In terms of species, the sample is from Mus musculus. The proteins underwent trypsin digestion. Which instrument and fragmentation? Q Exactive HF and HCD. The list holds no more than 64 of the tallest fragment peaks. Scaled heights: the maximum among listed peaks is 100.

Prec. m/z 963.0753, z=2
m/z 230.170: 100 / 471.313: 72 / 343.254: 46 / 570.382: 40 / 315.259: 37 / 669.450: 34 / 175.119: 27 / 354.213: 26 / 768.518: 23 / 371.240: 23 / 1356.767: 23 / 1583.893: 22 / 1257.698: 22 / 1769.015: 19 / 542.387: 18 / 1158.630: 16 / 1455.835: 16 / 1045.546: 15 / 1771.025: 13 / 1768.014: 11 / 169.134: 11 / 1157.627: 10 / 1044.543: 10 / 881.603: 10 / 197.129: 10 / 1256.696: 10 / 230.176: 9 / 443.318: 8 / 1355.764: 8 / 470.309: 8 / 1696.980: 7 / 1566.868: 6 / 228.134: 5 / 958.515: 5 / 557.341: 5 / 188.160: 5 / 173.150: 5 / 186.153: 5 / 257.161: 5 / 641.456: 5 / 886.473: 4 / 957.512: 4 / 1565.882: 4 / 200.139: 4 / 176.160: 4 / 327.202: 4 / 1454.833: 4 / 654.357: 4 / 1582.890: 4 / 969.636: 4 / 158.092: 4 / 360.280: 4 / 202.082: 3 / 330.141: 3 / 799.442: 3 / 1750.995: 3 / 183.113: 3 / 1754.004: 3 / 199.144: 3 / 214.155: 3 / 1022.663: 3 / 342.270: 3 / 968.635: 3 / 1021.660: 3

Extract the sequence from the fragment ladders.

The 2+ precursor at m/z 963.0753 corresponds to a neutral mass of 1924.136 Da.

y ladder as read from the C-terminus, with water plus a proton (19.018) as the base:
y1 175.119: +156.101 = R
y3 371.240: +196.121 = a mass that would fit P + V
y4 470.309: +99.069 = V
y5 557.341: +87.032 = S
y? 799.442: +242.101 = a mass that would fit N + Q
y? 886.473: +87.031 = S
y? 957.512: +71.039 = A
y? 1044.543: +87.031 = S
y? 1157.627: +113.084 = L/I
y? 1256.696: +99.069 = V
y? 1355.764: +99.068 = V
y? 1454.833: +99.069 = V
y? 1582.890: +128.057 = Q
From the last y ion to the intact peptide (MH+): 342.25 = L/I with the terminal +229.16

Beginning at a proton (1.007), read the b ions from the N-terminus:
b1 343.254: +342.247 = L/I with the terminal +229.16
b2 471.313: +128.059 = Q
b3 570.382: +99.069 = V
b4 669.450: +99.068 = V
b5 768.518: +99.068 = V
b6 881.603: +113.085 = L/I
b7 968.635: +87.032 = S
b? 1455.835: +487.200 = a gap, left open

The steps fix [TMT6plex]-LQVVVLSAS(242.101 Da)SV(196.121 Da)R, where a mass stands for residues that they leave open. L is written for L/I.

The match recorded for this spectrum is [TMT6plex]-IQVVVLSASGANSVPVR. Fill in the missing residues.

GAN weighs 242.102, for the gap of 242.101.
PV weighs 196.121, for the gap of 196.121.
Peptide mass: 1924.131 Da (calculated).

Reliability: 99%
Interpreted peaks:
- 175.119: y1
- 371.240: y3
- 470.309: y4
- 557.341: y5
- 799.442: y8
- 886.473: y9
- 957.512: y10
- 1044.543: y11
- 1157.627: y12
- 1256.696: y13
- 1355.764: y14
- 1454.833: y15
- 1582.890: y16
- 343.254: b1
- 471.313: b2
- 570.382: b3
- 669.450: b4
- 768.518: b5
- 881.603: b6
- 968.635: b7
- 1455.835: b13
- 158.092: y1-17
- 257.161: y2-17
- 354.213: y3-17
- 654.357: y6-17
- 1021.660: b8-18
- 315.259: a1
- 443.318: a2
- 542.387: a3
- 641.456: a4
- 169.134: int VP-28
- 197.129: int VP
- 199.144: int VV
- 200.139: int QV-28
- 202.082: int NS
- 228.134: int QV
- 327.202: int QVV
- 330.141: int SGAN
- 230.170: intact tag
- 958.515: y10 M+1
- 1022.663: b8-18 M+1